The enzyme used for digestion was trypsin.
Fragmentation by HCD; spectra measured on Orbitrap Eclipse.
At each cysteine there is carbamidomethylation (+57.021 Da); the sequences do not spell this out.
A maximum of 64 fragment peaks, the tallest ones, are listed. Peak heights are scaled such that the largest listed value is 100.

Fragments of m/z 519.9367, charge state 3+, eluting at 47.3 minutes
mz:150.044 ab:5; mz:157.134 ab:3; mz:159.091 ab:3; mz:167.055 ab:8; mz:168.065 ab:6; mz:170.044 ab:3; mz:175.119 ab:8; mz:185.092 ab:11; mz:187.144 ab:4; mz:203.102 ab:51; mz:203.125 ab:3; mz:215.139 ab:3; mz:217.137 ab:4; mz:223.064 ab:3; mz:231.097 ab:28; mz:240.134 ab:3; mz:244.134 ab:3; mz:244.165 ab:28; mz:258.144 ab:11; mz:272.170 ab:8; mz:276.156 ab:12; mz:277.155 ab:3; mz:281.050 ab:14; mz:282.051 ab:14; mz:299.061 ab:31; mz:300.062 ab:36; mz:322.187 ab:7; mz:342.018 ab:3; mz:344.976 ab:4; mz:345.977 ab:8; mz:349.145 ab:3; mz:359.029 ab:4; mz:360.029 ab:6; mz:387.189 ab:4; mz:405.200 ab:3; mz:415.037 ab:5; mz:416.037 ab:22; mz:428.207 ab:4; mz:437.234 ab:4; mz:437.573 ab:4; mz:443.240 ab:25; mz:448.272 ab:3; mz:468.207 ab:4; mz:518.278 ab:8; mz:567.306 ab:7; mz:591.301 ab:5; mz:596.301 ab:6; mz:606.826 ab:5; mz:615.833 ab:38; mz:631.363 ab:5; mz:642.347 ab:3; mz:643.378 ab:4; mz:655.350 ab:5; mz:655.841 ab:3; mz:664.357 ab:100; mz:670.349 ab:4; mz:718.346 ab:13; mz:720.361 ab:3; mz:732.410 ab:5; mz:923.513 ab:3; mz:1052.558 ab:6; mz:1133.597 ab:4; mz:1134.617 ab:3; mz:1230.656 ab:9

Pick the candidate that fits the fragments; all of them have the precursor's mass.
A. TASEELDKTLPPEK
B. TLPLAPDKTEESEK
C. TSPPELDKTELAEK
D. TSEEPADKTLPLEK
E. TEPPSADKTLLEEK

E fits best.

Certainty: 99%
Ions assigned: 185.092 -> int. PS, 187.144 -> int. TL-CO, 203.102 -> y3++, 215.139 -> int. TL, 231.097 -> b2, 258.144 -> y2-H2O, 276.156 -> y2, 387.189 -> y3-H2O, 405.200 -> y3, 443.240 -> y12+++, 468.207 -> int. PPSAD, 518.278 -> y4, 567.306 -> y10++, 596.301 -> int. PPSADK, 606.826 -> y11-H2O++, 615.833 -> y11++, 631.363 -> y5, 655.350 -> y12-H2O++, 655.841 -> y12-NH3++, 664.357 -> y12++, 720.361 -> y13-NH3++, 732.410 -> y6, 1133.597 -> y10, 1230.656 -> y11